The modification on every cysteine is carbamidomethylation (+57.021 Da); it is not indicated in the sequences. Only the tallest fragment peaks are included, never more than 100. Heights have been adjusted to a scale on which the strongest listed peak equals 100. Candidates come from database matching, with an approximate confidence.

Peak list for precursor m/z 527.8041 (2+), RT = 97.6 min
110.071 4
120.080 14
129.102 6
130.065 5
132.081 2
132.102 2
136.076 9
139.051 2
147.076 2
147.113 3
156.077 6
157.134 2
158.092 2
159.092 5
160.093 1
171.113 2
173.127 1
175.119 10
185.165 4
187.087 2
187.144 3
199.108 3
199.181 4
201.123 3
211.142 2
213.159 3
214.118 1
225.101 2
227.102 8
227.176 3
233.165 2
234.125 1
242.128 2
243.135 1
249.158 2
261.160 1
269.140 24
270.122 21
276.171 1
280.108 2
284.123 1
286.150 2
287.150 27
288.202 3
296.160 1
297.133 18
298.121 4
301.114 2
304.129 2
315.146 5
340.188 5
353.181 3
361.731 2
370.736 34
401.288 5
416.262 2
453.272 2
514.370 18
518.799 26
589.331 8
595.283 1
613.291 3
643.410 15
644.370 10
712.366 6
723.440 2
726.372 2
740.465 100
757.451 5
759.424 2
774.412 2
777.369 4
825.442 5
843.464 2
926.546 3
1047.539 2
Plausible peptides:
1) QWPELLLR - very strong
Formula: C50H79N13O12 | Precursor error: -3.3 ppm | Cleavages seen: 7 of 7 | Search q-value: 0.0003 | Precursor neutral mass: 1053.594 Da
Fragment assignments:
175.119: y1
288.202: y2
401.288: y3
514.370: y4
643.410: y5
740.465: y6
370.736: y6(2+)
926.546: y7
315.146: b2
158.092: y1-NH3
723.440: y6-NH3
361.731: y6-H2O(2+)
297.133: b2-H2O
298.121: b2-NH3
287.150: a2
518.799: parent-H2O(2+)
199.108: int PE-CO
199.181: int LL-CO
227.102: int PE
227.176: int LL
243.135: int EL
340.188: int PEL
453.272: int PELL
159.092: immonium W
Probable second peptide in the scan: ERPETVLIDLIQR (3+, m/z 527.97): b2 286.150, y3 416.262, b5 613.291, y5 644.370, b6 712.366, y6 757.451, b7 825.442

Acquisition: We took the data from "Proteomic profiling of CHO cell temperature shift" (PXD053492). The sample analysed here came from Cricetulus griseus. Experimental condition: strain: CHO-K1 (monoclonal antibody producing); material: cells; medium: SFM-II; treatment: 37 °C (no shift). The proteins underwent trypsin digestion. Fragmentation: HCD; instrument: Orbitrap Eclipse.